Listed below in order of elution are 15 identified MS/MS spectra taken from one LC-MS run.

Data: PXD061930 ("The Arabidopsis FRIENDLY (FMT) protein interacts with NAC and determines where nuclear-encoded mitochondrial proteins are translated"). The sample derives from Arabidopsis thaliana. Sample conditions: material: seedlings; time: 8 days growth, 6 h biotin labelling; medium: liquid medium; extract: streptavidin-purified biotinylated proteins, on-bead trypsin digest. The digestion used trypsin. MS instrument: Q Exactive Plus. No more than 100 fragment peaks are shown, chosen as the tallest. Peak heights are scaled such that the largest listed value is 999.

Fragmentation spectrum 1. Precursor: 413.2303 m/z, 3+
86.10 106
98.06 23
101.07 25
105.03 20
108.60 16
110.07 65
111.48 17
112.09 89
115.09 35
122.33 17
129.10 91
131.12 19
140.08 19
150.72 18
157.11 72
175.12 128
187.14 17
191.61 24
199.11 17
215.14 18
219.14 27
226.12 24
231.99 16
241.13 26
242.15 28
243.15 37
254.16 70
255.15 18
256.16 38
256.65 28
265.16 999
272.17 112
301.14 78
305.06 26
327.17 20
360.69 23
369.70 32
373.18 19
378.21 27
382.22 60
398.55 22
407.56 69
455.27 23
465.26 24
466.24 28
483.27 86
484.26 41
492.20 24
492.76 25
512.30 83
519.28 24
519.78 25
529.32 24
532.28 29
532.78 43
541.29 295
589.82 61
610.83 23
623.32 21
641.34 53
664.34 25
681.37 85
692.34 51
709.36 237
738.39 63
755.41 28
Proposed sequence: RPQTPETRPR
Estimated probability: 0.99
Peak labels:
Imm-Q: 101.07
Imm-R-NH3: 112.09
y1-H2O: 157.11
y1: 175.12
b3²⁺: 191.61
int. TP: 199.11
int. PQ: 226.12
b2: 254.16
y2-NH3: 255.15
y4-H2O²⁺: 256.16
y4-NH3²⁺: 256.65
y4²⁺: 265.16
y2: 272.17
int. PQT: 327.17
y6-NH3²⁺: 369.70
y6²⁺: 378.21
b3: 382.22
precursor-NH3³⁺: 407.56
a4: 455.27
b4-H2O: 465.26
b4-NH3: 466.24
b4: 483.27
y8²⁺: 492.76
y4-NH3: 512.30
y4: 529.32
b9²⁺: 532.28
y9-NH3²⁺: 532.78
y9²⁺: 541.29
y5-NH3: 641.34
a6: 681.37
b6-NH3: 692.34
b6: 709.36
y6-NH3: 738.39
y6: 755.41

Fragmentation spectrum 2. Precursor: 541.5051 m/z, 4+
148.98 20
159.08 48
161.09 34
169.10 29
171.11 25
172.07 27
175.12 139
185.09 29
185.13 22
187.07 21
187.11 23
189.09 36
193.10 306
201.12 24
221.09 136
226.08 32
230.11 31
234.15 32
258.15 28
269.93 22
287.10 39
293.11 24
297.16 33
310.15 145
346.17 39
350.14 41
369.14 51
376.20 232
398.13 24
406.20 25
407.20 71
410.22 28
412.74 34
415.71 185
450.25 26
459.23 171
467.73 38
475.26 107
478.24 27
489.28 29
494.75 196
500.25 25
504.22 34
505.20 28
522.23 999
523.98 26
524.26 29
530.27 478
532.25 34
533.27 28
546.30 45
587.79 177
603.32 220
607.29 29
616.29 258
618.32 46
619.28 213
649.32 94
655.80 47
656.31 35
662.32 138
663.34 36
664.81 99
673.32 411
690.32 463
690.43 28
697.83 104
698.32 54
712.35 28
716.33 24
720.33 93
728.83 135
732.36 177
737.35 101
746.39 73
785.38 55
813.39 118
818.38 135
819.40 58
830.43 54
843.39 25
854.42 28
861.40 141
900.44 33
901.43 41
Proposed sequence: RYSDPAQNGDAASPGSGSNRR
Estimated probability: 0.99
Peak labels:
int. AS: 159.08
int. PA: 169.10
int. NG: 172.07
y1: 175.12
int. SP: 185.09
int. DA: 187.07
int. AAS: 230.11
int. NGD: 287.10
int. PAQ: 297.16
b5²⁺: 310.15
b3: 407.20
y8²⁺: 415.71
y9²⁺: 459.23
y10²⁺: 494.75
b4-H2O: 504.22
b4: 522.23
y11²⁺: 530.27
y12²⁺: 587.79
y13-H2O²⁺: 607.29
y13²⁺: 616.29
b5: 619.28
a6: 662.32
y14-NH3²⁺: 664.81
y14²⁺: 673.32
b6: 690.32
y15-NH3²⁺: 728.83
y15²⁺: 737.35
y8-NH3: 813.39
b7: 818.38
y8: 830.43
y9-NH3: 900.44

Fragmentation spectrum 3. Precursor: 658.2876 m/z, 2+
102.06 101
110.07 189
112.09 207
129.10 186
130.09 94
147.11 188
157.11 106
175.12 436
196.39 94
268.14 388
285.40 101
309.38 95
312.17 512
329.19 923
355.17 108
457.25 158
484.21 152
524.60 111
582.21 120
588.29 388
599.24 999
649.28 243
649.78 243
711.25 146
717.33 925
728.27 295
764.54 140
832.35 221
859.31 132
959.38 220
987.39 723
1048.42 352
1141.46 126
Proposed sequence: [-17.0265]-QRSEDEMQPGR
Estimated probability: 0.99
Peak labels:
Imm-E: 102.06
Imm-R-NH3: 112.09
y1-H2O: 157.11
y1: 175.12
b2: 268.14
y3-NH3: 312.17
y3: 329.19
b3: 355.17
y4: 457.25
b4: 484.21
b5-NH3: 582.21
y5: 588.29
b5: 599.24
precursor-H2O²⁺: 649.28
precursor-NH3²⁺: 649.78
b6-NH3: 711.25
y6: 717.33
b6: 728.27
y7: 832.35
b7: 859.31
a8: 959.38
b8: 987.39
y9: 1048.42
b10: 1141.46

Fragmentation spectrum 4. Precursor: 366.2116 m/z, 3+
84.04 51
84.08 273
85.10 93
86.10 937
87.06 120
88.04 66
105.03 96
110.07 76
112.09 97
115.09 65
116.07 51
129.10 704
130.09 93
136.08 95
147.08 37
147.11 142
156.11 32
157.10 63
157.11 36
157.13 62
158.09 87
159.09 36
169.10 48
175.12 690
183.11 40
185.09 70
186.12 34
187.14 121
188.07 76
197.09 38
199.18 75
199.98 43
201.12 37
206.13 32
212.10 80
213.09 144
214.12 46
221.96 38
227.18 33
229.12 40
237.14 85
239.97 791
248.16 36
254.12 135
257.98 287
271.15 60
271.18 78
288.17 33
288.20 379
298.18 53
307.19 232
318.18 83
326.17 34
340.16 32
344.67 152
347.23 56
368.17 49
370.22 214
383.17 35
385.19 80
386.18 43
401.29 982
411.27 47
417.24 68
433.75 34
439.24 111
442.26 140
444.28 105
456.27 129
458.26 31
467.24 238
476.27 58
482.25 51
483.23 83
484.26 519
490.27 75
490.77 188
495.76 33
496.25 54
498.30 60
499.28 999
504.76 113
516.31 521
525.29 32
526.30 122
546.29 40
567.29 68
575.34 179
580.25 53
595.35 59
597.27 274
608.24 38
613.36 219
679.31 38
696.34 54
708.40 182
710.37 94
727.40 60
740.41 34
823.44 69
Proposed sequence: VNRNPDLIR
Estimated probability: 0.99
Peak labels:
Imm-L/I: 86.10
Imm-N: 87.06
Imm-D: 88.04
Imm-R-NH3: 112.09
y1-H2O: 157.11
y1-NH3: 158.09
y1: 175.12
int. PD-CO: 185.09
a2: 186.12
b2-NH3: 197.09
int. LI-CO: 199.18
int. DL-CO: 201.12
int. NP: 212.10
int. PD: 213.09
b2: 214.12
int. LI: 227.18
int. DL: 229.12
int. NR: 271.15
y2-NH3: 271.18
y2: 288.20
y5-H2O²⁺: 298.18
y5²⁺: 307.19
b6-NH3²⁺: 340.16
b3: 370.22
int. NRN: 385.19
y3: 401.29
y7-NH3²⁺: 433.75
y7²⁺: 442.26
a4: 456.27
b4-NH3: 467.24
int. RNPD: 483.23
b4: 484.26
y8-H2O²⁺: 490.27
y8-NH3²⁺: 490.77
y4-H2O: 498.30
y8²⁺: 499.28
y4: 516.31
y5-H2O: 595.35
y5: 613.36
b6-NH3: 679.31
b6: 696.34
y6: 727.40

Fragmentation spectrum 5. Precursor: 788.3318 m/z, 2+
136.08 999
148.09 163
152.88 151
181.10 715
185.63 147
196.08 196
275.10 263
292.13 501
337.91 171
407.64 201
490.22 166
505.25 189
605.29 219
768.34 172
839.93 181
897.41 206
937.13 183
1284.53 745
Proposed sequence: YQANSDEYTANDGK
Estimated probability: 0.90
Peak labels:
Imm-Y: 136.08
b2-NH3: 275.10
b2: 292.13
y6: 605.29
y12: 1284.53

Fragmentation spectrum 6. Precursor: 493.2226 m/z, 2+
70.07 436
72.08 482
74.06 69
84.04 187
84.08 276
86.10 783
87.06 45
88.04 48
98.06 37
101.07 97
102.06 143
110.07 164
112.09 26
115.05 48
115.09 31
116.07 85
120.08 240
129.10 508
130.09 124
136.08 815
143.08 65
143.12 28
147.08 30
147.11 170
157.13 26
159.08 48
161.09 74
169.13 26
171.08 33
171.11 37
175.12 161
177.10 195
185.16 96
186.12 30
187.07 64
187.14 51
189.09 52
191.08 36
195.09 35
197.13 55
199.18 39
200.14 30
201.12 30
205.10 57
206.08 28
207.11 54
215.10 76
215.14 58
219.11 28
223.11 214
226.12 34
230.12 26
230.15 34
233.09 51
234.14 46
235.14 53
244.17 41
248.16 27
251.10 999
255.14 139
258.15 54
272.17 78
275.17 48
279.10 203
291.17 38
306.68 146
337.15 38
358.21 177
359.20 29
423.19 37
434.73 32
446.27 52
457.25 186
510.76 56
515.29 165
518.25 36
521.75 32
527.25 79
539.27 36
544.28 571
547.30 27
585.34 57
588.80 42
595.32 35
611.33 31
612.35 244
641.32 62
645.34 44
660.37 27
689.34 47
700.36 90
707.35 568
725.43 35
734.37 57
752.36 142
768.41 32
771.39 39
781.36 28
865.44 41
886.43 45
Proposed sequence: DYYSGQPR
Estimated probability: 0.98
Peak labels:
Imm-P: 70.07
Imm-Q-NH3: 84.04
a1: 88.04
Imm-Q: 101.07
Imm-R-NH3: 112.09
Imm-Y: 136.08
y1: 175.12
a2: 251.10
y2-NH3: 255.14
y2: 272.17
b2: 279.10
y4: 457.25
y5: 544.28
y6-H2O: 689.34
y6: 707.35

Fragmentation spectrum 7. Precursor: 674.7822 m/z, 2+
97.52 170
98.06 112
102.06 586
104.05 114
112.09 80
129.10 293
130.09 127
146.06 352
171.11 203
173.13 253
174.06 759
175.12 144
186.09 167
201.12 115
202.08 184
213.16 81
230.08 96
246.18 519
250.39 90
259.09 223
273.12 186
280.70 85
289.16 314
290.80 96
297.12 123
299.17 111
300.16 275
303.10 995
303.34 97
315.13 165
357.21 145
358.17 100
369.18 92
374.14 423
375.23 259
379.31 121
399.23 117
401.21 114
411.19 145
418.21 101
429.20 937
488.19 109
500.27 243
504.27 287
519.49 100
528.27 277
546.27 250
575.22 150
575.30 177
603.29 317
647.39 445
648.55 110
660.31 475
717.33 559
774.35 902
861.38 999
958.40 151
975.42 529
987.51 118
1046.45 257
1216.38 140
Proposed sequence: [+42.0106]-MEANSGGGGGAEGGR
Estimated probability: 0.99
Peak labels:
Imm-E: 102.06
Imm-M: 104.05
Imm-R-NH3: 112.09
a1: 146.06
b1: 174.06
y1: 175.12
int. AN: 186.09
int. NS: 202.08
int. ANS: 273.12
y3: 289.16
int. EAN-H2O: 297.12
b2: 303.10
int. EAN: 315.13
b3: 374.14
y4: 418.21
b4: 488.19
y6: 546.27
b5: 575.22
y7: 603.29
y8: 660.31
y9: 717.33
y10: 774.35
y11: 861.38
y12-NH3: 958.40
y12: 975.42
y13: 1046.45

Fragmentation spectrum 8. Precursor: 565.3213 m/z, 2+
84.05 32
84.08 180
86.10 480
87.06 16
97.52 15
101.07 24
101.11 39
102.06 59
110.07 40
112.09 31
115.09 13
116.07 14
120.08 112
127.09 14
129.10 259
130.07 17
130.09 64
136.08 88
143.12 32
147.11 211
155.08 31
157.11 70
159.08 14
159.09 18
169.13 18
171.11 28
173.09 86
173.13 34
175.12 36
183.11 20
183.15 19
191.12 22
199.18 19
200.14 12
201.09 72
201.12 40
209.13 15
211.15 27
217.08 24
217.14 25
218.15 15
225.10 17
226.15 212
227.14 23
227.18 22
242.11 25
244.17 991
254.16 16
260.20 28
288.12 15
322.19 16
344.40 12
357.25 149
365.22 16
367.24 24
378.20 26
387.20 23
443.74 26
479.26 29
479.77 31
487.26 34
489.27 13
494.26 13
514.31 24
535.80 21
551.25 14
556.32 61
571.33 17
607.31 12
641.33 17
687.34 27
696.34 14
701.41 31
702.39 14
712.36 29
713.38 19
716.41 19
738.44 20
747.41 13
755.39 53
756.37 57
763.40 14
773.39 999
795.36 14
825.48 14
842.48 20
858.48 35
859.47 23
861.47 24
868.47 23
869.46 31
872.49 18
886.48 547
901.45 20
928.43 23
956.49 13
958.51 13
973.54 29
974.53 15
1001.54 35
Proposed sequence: RPLFGSDLPK
Estimated probability: 0.99
Peak labels:
Imm-K-NH3: 84.08
Imm-L/I: 86.10
Imm-K: 101.11
Imm-R-NH3: 112.09
Imm-F: 120.08
y1-H2O: 129.10
y1-NH3: 130.09
y1: 147.11
int. PL-CO: 183.15
int. PL: 211.15
y2-H2O: 226.15
y2-NH3: 227.14
y2: 244.17
b2: 254.16
y3: 357.25
b3: 367.24
b7-H2O²⁺: 378.20
b7²⁺: 387.20
b8²⁺: 443.74
b4: 514.31
precursor-H2O²⁺: 556.32
b5: 571.33
b7-NH3: 756.37
y7: 763.40
b7: 773.39
y8-H2O: 858.48
b8-H2O: 868.47
b8: 886.48
y9: 973.54

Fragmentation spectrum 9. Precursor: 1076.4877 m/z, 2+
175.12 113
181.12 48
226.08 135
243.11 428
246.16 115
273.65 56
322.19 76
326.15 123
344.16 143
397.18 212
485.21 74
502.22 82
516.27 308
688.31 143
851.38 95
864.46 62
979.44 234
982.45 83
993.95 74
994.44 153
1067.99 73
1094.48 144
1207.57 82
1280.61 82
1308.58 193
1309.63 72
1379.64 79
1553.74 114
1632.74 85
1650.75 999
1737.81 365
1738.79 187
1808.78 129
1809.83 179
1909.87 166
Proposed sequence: NQTASPSSATLDQYGDGHFR
Estimated probability: 0.99
Peak labels:
y1: 175.12
b2-NH3: 226.08
b2: 243.11
y2: 322.19
b3-H2O: 326.15
b3: 344.16
b4-H2O: 397.18
b5-NH3: 485.21
b5: 502.22
y4: 516.27
y6: 688.31
y7: 851.38
y8: 979.44
precursor-NH3²⁺: 1067.99
y9: 1094.48
y10: 1207.57
y11: 1308.58
y12: 1379.64
y15-H2O: 1632.74
y15: 1650.75
y16: 1737.81
y18: 1909.87

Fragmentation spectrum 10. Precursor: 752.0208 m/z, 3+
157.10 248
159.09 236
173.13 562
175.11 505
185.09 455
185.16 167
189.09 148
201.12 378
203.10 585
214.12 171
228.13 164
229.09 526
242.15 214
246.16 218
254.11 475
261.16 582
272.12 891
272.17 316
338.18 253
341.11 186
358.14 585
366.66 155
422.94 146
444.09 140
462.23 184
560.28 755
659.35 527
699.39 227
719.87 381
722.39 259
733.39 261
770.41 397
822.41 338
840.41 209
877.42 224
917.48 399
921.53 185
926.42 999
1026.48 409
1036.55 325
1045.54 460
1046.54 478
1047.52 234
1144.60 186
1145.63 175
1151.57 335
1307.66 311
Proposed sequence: TTSIGDGGEEGVDDKASNFINK
Estimated probability: 0.90
Peak labels:
a2: 175.11
b2-H2O: 185.09
b2: 203.10
y2: 261.16
b3-H2O: 272.12
int. SNFI: 462.23
y6: 722.39
y16²⁺: 840.41
y8: 921.53
y18²⁺: 926.42
y20²⁺: 1026.48
y9: 1036.55
y10: 1151.57
y12: 1307.66

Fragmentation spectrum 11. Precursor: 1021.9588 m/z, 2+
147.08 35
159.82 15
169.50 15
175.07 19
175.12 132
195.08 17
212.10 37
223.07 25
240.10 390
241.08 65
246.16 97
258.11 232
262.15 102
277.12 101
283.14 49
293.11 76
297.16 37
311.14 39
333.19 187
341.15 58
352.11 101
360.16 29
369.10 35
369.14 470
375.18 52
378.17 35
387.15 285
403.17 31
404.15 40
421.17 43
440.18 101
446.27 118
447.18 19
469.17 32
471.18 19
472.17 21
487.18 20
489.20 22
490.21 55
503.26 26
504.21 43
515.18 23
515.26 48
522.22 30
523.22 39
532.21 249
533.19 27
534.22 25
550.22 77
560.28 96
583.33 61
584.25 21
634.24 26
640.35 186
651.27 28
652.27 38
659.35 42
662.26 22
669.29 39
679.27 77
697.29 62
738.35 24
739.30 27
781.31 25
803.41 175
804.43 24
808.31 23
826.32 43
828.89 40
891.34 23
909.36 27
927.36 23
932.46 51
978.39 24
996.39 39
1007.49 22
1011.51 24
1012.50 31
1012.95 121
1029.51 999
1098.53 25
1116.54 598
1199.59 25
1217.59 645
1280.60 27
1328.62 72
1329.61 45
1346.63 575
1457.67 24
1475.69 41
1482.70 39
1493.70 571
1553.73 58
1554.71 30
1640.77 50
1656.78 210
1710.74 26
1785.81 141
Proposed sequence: EQEYFETSPEYGHLASR
Estimated probability: 0.99
Organism: Arabidopsis thaliana
Peak labels:
y1: 175.12
b2-H2O: 240.10
b2-NH3: 241.08
b2: 258.11
y2: 262.15
int. FE: 277.12
int. YF-CO: 283.14
int. EY: 293.11
int. YF: 311.14
y3: 333.19
int. FET-H2O: 360.16
b3-H2O: 369.14
int. FET: 378.17
b3: 387.15
int. QEY: 421.17
int. EYF: 440.18
y4: 446.27
int. PEYG: 447.18
y9²⁺: 515.26
a4: 522.22
b4-H2O: 532.21
b4-NH3: 533.19
b4: 550.22
y5: 583.33
int. PEYGH: 584.25
y6: 640.35
a5: 669.29
b5-H2O: 679.27
b5: 697.29
y13-H2O²⁺: 738.35
y7: 803.41
b6-H2O: 808.31
b6: 826.32
y14²⁺: 828.89
b7-H2O: 909.36
y8: 932.46
b8-H2O: 996.39
y9-H2O: 1011.51
precursor-H2O²⁺: 1012.95
y9: 1029.51
y10-H2O: 1098.53
y10: 1116.54
y11-H2O: 1199.59
y11: 1217.59
y12-H2O: 1328.62
y12-NH3: 1329.61
y12: 1346.63
y13-H2O: 1475.69
y13: 1493.70
y14: 1656.78
b14: 1710.74
y15: 1785.81

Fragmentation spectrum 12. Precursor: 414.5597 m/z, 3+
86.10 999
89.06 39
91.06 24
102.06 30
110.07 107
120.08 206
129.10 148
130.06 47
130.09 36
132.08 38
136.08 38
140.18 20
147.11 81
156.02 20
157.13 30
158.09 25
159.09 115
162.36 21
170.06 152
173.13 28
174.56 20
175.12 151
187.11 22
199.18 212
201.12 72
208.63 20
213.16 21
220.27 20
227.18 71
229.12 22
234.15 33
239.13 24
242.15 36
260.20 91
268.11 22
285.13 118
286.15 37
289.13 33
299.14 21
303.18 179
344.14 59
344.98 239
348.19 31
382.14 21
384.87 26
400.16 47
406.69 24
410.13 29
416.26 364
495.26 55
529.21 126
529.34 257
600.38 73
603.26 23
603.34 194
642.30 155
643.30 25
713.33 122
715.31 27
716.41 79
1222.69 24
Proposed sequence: FHDELALLQR
Estimated probability: 0.99
Peak labels:
Imm-L/I: 86.10
Imm-E: 102.06
Imm-H: 110.07
Imm-F: 120.08
y1-NH3: 158.09
y1: 175.12
int. LL-CO: 199.18
y3²⁺: 208.63
int. LL: 227.18
int. LQ: 242.15
b2: 285.13
y2-NH3: 286.15
y2: 303.18
b3: 400.16
y3: 416.26
b4: 529.21
y4: 529.34
y5: 600.38
b6: 713.33

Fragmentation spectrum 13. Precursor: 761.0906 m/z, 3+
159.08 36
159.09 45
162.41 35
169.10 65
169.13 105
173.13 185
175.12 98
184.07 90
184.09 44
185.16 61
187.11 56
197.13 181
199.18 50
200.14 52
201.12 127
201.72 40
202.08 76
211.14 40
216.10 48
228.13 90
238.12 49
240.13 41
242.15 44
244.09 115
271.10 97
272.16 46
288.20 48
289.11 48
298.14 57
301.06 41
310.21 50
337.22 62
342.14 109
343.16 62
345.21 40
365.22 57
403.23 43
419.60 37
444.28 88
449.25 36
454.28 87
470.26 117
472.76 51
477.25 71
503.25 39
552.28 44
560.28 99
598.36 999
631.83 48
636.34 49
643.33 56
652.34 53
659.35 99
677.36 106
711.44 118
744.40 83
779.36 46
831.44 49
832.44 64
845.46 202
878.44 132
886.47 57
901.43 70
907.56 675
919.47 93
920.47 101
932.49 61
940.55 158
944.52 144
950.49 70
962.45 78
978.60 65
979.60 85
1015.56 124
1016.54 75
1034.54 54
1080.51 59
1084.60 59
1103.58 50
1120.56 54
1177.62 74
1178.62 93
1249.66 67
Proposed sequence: SIPHELPAVASNSAPVIPGPLSK
Estimated probability: 0.90
Peak labels:
int. AS: 159.08
int. PA: 169.10
int. PV-CO: 169.13
a2: 173.13
int. SN-H2O: 184.07
int. PV: 197.13
b2: 201.12
int. SN: 202.08
int. IP: 211.14
y5-H2O²⁺: 242.15
int. SNS-H2O: 271.10
int. SNS: 289.11
int. PVI: 310.21
int. IPGP: 365.22
y4: 444.28
y9²⁺: 454.28
b9²⁺: 472.76
int. IPHE: 477.25
y6: 598.36
b13-H2O²⁺: 643.33
b13²⁺: 652.34
b6-H2O: 659.35
b6: 677.36
y7: 711.44
b8: 845.46
y9: 907.56
b9: 944.52
y10: 978.60
b10: 1015.56

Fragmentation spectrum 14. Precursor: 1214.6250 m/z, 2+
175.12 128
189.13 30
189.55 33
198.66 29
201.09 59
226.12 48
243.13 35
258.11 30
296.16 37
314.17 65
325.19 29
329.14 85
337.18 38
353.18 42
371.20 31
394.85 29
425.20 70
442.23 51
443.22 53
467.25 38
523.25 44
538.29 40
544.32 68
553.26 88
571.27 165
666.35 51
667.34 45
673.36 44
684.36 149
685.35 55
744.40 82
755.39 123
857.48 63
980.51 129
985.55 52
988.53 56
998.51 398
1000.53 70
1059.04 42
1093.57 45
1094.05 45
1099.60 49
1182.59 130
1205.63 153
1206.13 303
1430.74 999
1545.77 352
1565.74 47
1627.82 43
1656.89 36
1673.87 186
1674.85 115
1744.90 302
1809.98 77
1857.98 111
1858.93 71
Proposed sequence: ELAEQIAKDPSFNQLAEQLQR
Estimated probability: 0.99
Peak labels:
y1: 175.12
int. AE: 201.09
b2: 243.13
int. EQ: 258.11
b3-H2O: 296.16
b3: 314.17
int. AEQ: 329.14
int. EQI-H2O: 353.18
int. EQI: 371.20
b4-H2O: 425.20
int. LAEQ: 442.23
b4: 443.22
y4: 544.32
b5-H2O: 553.26
b5: 571.27
b6-H2O: 666.35
y11²⁺: 667.34
y5: 673.36
b6: 684.36
y6: 744.40
b7: 755.39
y7: 857.48
b9-H2O: 980.51
y8: 985.55
b9: 998.51
y19²⁺: 1093.57
y9: 1099.60
b11: 1182.59
precursor-H2O²⁺: 1205.63
precursor-NH3²⁺: 1206.13
y12: 1430.74
y13: 1545.77
y14: 1673.87
y15: 1744.90
y16: 1857.98

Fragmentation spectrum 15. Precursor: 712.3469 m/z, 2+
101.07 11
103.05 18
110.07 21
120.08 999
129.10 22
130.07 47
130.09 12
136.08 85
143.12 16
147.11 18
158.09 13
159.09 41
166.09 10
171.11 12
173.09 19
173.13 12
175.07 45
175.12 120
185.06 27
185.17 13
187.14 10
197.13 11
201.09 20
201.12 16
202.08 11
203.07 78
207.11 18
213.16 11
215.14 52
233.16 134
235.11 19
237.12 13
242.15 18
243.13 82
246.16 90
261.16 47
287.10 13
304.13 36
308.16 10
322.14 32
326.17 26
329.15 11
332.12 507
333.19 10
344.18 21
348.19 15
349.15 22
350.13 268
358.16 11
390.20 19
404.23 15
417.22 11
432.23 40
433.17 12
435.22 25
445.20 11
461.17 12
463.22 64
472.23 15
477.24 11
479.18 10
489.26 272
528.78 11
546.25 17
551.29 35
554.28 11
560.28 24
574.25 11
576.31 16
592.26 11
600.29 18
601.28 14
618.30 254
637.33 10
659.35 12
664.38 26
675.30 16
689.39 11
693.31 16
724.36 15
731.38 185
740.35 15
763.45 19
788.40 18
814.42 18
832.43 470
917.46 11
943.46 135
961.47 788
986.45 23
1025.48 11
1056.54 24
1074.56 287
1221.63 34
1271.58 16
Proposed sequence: EYGIETNSQNLR
Estimated probability: 0.90
Peak labels:
Imm-Q: 101.07
Imm-Y: 136.08
int. GI-CO: 143.12
y1-NH3: 158.09
int. GI: 171.11
y1: 175.12
int. NS: 202.08
int. IE-CO: 215.14
int. IE: 243.13
a3: 322.14
int. IET-H2O: 326.17
b3-H2O: 332.12
int. IET: 344.18
b3: 350.13
a4: 435.22
b4-H2O: 445.20
b4: 463.22
y8-H2O²⁺: 472.23
y9-H2O²⁺: 528.78
b5-H2O: 574.25
b5: 592.26
b6-H2O: 675.30
b6: 693.31
y6: 731.38
y7-H2O: 814.42
y7: 832.43
y8-H2O: 943.46
y8: 961.47
y9-H2O: 1056.54
y9: 1074.56